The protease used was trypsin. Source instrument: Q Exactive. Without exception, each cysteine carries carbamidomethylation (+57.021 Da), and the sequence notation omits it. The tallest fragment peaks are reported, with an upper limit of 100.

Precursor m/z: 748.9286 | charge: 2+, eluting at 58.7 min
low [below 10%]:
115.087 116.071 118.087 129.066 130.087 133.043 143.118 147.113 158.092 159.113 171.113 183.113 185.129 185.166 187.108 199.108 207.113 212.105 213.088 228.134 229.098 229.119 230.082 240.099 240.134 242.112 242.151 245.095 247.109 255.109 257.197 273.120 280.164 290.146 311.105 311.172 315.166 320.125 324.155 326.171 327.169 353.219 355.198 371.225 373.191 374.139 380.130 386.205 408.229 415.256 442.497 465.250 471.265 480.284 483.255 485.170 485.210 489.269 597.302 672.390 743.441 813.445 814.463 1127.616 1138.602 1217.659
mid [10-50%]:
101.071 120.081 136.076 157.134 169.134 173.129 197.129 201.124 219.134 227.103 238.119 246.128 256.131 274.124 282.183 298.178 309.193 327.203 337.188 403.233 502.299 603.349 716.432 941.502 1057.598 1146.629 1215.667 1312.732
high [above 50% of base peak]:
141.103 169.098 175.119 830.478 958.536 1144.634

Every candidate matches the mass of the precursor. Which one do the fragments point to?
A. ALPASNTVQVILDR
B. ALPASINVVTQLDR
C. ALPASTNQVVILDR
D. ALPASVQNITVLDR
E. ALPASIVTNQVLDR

ALPASVQNITVLDR, labeled D.

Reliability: 99%
Labelled peaks: 101.071 [Imm-Q], 141.103 [int(PA-CO)], 157.134 [a2], 158.092 [y1-NH3], 159.113 [int(SV-CO)], 169.098 [int(PA)], 173.129 [int(TV-CO)], 175.119 [y1], 183.113 [int(TV-H2O)], 185.129 [b2], 187.108 [int(SV)], 201.124 [int(TV)], 228.134 [int(VQ)], 229.119 [int(LD)], 238.119 [int(PAS-H2O)], 256.131 [int(PAS)], 273.120 [y2-NH3], 282.183 [b3], 290.146 [y2], 315.166 [int(SVQ)], 353.219 [b4], 355.198 [int(PASV)], 386.205 [y3-NH3], 403.233 [y3], 483.255 [int(PASVQ)], 502.299 [y4], 597.302 [int(PASVQN)], 603.349 [y5], 716.432 [y6], 813.445 [y7-NH3], 830.478 [y7], 941.502 [y8-NH3], 958.536 [y8], 1057.598 [y9], 1127.616 [y10-NH3], 1144.634 [y10], 1215.667 [y11], 1312.732 [y12]